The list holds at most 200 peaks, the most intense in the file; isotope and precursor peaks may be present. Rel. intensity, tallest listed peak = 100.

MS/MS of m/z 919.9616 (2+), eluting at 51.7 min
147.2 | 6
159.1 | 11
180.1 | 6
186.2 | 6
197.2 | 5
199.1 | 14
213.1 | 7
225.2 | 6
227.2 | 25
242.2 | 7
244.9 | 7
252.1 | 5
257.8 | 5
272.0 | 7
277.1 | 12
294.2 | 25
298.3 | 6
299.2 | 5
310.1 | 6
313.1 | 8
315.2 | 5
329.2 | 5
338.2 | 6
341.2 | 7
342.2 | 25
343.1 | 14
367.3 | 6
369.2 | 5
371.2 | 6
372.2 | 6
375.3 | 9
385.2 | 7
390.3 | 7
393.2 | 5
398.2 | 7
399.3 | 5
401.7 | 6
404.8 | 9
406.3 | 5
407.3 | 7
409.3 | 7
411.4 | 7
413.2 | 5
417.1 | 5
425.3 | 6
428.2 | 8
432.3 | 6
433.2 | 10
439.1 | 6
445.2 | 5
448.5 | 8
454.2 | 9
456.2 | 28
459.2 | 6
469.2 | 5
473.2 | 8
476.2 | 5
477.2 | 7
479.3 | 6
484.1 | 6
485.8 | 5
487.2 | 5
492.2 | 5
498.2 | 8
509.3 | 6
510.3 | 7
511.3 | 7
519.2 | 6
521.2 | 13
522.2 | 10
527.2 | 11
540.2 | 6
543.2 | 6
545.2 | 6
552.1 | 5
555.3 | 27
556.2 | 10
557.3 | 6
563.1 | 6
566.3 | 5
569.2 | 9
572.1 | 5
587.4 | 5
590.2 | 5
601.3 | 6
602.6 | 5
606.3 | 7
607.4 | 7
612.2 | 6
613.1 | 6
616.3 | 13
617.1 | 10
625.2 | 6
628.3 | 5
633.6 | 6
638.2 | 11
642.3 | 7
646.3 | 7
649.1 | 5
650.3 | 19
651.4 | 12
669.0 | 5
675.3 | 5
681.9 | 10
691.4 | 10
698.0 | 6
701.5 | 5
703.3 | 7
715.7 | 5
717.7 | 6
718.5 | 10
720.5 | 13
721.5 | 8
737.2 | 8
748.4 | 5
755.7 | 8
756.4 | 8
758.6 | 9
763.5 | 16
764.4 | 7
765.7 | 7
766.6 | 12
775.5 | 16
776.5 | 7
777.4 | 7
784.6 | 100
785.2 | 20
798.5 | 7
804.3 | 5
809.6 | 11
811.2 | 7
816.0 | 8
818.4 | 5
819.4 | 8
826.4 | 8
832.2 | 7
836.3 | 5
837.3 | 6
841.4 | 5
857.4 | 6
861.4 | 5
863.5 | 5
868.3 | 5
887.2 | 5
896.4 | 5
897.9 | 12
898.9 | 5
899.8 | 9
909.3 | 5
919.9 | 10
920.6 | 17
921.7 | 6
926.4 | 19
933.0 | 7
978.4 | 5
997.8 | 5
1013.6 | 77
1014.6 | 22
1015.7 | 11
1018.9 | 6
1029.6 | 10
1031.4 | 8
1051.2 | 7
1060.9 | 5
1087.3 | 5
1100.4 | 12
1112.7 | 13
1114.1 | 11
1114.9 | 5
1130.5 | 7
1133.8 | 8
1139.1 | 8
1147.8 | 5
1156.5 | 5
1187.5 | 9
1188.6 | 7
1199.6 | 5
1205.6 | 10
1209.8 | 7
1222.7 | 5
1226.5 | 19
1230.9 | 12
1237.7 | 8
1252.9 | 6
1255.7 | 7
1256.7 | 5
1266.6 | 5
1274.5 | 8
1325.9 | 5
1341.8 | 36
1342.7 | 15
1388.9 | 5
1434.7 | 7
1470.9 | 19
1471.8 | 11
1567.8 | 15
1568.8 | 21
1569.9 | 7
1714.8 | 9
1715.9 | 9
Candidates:
  TGIPEDNVSYLENLFK, 99%
Monoisotopic mass: 1837.9098 Da
Precursor error: -0.6 ppm
Matched intensity: 28%
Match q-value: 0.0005
Source protein: Heat shock protein Hsp90 (Ccel_0492, B8I6I2)
Position in protein: 501-516
Observed mass: 1837.909 Da
Cleavage: one end was not made by the enzyme
Fragment matches: y1 147.2, b2 159.1, b3 272.0, y2-NH3 277.1, y2 294.2, a4 341.2, b4 369.2, y3-NH3 390.3, y3 407.3, b5 498.2, y4 521.2, y5 650.3, y6 763.5, y6 13C 764.4, y13++ 784.6, b8 826.4, b9-NH3 896.4, y7 926.4, y8 1013.6, y8 13C 1014.6, y9 1112.7, y10 1226.5, y11 1341.8, y11 13C 1342.7, y12 1470.9, y12 13C 1471.8, y13 1567.8

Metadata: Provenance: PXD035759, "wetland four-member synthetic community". Recorded for this sample: organism: Ruminiclostridium cellulolyticum + Desulfovibrio vulgaris + Methanospirillum hungatei + Methanosaeta concilii; strain: H10 + Hildenborough + JF-1 + GP6; material: cells (quad-culture cell pellet); medium: modified VM medium with 10 g/L cellulose. Proteins were cut into peptides with trypsin. Instrument and fragmentation method: LTQ Orbitrap Elite, HCD. Fragments were measured at unit resolution, so match them within 0.5 m/z.